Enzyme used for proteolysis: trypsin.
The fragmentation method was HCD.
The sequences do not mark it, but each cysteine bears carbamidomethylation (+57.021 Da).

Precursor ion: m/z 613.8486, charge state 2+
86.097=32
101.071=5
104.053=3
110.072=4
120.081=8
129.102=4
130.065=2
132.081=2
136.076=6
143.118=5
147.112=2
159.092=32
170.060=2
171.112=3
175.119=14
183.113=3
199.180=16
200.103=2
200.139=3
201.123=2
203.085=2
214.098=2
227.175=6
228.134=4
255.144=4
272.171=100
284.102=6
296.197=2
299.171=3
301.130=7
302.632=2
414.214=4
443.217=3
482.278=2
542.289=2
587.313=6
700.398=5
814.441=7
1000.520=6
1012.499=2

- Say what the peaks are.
  L/I immonium = 86.097 | W immonium = 159.092 | y1 = 175.119 | internal-LS-H2O = 183.113 | a2 = 199.180 | internal-NL-CO = 200.139 | internal-LS = 201.123 | b2 = 227.175 | internal-NL = 228.134 | y2-NH3 = 255.144 | y2 = 272.171 | internal-WN = 301.130 | internal-LWN = 414.214 | y5 = 587.313 | y6 = 700.398 | y7 = 814.441 | y8 = 1000.520

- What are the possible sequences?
  LLWNLSLDPR (99%)

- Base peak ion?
  The signal at m/z 272.171 is annotated y2: the last 2 residues (PR), charge 1+.

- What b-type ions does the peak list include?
  b2.